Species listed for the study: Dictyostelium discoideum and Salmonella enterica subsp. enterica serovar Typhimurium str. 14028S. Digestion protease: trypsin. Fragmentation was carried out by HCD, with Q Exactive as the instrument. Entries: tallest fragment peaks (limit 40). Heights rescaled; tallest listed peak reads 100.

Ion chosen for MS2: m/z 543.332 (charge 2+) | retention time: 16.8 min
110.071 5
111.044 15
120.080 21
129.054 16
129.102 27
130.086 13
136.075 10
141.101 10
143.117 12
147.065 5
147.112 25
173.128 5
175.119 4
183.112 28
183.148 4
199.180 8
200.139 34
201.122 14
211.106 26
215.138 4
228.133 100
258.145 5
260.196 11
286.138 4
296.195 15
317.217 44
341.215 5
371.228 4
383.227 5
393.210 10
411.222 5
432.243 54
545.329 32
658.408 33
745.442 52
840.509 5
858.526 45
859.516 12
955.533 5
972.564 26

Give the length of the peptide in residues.
Length: 10 residues.

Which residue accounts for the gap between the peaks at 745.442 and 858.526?
The gap amounts to 113.084; the matching residue is leucine or isoleucine (L/I) at residue mass 113.084.

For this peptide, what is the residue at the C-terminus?
The residue is lysine (K).

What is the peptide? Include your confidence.
INLSLLN(+0.98)GIK (very strong, 99%)

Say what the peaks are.
147.112 [y(1)], 260.196 [y(2)], 317.217 [y(3)], 432.243 [y(4)], 545.329 [y(5)], 658.408 [y(6)], 745.442 [y(7)], 858.526 [y(8)], 972.564 [y(9)], 228.133 [b(2)], 341.215 [b(3)], 129.102 [y(1)-H2O], 130.086 [y(1)-NH3], 840.509 [y(8)-H2O], 955.533 [y(9)-NH3], 211.106 [b(2)-NH3], 411.222 [b(4)-NH3], 200.139 [a(2)], 173.128 [int(LS-CO)], 183.112 [int(LS-H2O)], 201.122 [int(LS)], 286.138 [int(LN(+0.98)G)]

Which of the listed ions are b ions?
b2 and b3.